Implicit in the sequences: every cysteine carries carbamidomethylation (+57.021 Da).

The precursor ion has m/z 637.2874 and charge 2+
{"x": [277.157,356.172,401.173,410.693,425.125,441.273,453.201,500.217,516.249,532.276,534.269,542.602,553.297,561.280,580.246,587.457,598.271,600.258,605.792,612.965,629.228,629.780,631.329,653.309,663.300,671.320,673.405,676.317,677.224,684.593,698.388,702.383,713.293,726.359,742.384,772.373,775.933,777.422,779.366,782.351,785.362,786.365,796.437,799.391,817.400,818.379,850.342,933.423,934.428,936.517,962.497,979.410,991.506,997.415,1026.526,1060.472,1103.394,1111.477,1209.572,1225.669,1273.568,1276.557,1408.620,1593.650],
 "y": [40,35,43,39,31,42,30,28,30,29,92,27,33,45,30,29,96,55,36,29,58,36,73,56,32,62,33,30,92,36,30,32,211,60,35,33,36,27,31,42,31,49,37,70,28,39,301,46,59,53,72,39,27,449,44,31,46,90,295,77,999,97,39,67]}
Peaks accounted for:
- 598.271: y4
- 713.293: y5
- 850.342: y6
- 997.415: y7
- 277.157: b2
- 561.280: b4
- 676.317: b5
- 534.269: y4-CH4SO
- 580.246: y4-H2O
- 933.423: y7-CH4SO
- 979.410: y7-H2O
- 1273.568: prec
Peptide: YIFHN(deam)FM(ox)ER, confident, 98%
PTMs: deamidation on N5 and oxidation on M7 | Precursor error: +0.4 ppm | Protein: Inter-alpha-trypsin inhibitor heavy chain H4 (ITIH4, Q14624) | Position in protein: 538-546 | Taxon: Homo sapiens | Residues whose order the peaks leave open: Y1-I2, F6-R9

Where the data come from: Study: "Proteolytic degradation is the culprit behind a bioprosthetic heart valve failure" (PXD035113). The sample was sourced from Homo sapiens. Proteins were cut into peptides with trypsin. Spectra were acquired on maXis.